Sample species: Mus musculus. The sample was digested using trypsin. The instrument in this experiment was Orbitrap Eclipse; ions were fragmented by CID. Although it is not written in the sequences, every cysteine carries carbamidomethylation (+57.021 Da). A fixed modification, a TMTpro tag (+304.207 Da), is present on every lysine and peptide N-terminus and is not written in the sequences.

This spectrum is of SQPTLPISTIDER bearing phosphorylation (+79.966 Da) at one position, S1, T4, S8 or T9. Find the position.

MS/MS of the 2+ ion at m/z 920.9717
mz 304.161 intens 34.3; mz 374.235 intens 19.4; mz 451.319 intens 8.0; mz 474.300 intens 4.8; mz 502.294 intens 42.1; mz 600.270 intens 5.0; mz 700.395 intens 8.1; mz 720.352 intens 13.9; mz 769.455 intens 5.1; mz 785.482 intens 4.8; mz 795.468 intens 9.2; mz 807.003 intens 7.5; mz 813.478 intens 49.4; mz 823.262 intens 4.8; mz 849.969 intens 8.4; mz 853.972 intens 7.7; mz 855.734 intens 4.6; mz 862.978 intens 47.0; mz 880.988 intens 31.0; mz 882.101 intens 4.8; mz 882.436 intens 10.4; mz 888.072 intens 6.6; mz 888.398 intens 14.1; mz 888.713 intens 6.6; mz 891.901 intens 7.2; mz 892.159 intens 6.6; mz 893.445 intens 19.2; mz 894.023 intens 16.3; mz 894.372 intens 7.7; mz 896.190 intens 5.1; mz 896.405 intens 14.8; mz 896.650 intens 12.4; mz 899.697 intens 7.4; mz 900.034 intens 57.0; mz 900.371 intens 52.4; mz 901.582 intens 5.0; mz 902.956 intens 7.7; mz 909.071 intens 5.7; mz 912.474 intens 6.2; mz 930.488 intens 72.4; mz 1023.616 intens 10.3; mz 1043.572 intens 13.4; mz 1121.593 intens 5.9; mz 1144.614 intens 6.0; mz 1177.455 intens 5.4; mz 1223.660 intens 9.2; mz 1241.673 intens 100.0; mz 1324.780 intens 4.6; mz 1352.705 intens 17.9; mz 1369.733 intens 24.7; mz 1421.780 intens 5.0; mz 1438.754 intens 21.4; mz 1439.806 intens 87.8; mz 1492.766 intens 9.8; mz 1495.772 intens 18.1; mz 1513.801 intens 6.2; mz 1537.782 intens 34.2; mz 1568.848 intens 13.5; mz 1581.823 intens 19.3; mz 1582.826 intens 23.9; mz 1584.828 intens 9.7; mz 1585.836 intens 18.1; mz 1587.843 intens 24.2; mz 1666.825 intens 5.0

y10 at 1144.614, y11 at 1241.673 and y12 at 1369.733 can be explained by S1 but not by T4. On the basis of y8 at 930.488, y11 at 1241.673 and y12 at 1369.733, the site that fits is S1, not S8. There is a fit between y8 at 930.488, y11 at 1241.673 and y12 at 1369.733 and S1, and none between y8 at 930.488, y11 at 1241.673 and y12 at 1369.733 and T9. The modification is on S1: S[Phospho]QPTLPISTIDER.

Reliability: 0.99
Fragment assignments: 1241.673: y11, 1439.806: b11-H3PO4, 930.488: y8, 813.478: b5-H3PO4, 502.294: b2-H3PO4, 304.161: y2, 1537.782: b11, 1369.733: y12, 893.445: b5-H2O, 1352.705: y12-NH3, 720.352: y6, 1568.848: b12-H3PO4, 1043.572: y9, 1023.616: b7-H3PO4, 1223.660: y11-H2O, 700.395: b4-H3PO4, 1144.614: y10, 1121.593: b7, 1666.825: b12, 600.270: b2, 1324.780: b10-H3PO4